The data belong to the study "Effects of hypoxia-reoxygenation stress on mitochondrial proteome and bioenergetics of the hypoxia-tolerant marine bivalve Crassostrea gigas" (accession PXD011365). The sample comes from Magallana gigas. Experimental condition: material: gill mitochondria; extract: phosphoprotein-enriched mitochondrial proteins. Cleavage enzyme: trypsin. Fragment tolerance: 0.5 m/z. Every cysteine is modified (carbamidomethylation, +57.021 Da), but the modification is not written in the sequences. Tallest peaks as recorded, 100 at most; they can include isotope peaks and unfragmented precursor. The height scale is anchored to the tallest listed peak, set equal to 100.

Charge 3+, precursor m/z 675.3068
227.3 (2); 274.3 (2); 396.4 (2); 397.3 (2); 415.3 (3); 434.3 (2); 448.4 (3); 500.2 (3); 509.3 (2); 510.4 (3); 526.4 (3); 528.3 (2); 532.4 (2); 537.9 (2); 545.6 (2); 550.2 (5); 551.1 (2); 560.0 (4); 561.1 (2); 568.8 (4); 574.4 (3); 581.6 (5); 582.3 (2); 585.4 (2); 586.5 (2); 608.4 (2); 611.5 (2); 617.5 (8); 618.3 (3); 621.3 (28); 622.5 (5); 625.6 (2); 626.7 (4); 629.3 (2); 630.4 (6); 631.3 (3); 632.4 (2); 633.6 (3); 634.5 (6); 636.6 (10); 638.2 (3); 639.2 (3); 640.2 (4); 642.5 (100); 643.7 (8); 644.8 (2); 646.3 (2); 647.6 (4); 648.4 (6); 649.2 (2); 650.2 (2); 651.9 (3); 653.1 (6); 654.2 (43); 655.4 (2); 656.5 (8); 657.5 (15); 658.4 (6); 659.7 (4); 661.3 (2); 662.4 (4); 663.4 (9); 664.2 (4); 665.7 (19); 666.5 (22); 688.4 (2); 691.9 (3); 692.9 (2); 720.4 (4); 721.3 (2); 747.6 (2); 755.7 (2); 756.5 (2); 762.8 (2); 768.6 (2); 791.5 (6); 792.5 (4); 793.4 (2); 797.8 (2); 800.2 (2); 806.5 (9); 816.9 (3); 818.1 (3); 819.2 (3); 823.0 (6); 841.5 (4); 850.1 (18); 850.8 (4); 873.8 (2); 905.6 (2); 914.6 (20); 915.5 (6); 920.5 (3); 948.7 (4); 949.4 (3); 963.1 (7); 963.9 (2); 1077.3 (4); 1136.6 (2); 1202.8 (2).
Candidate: VPESTQDEM[Oxidation]EAAVASCKR
Reliability: confident, 99%
Calculated mass: 2022.8987 Da
Error: -0.0 ppm
Share of listed intensity explained: 36%
Bond coverage: 7 of 17
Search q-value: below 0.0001
Order taken from the database: V1-P2, T5-A11, S15-R18
Fragment ions:
y4: 550.2
y4 13C: 551.1
y5: 621.3
y17-18^3 or y17-17^3: 636.6
y17^3 or b6: 642.5
y6: 720.4
y6 13C: 721.3
y7: 791.5
y7 13C: 792.5
y14^2: 806.5
y15^2: 850.1
y16^2: 914.6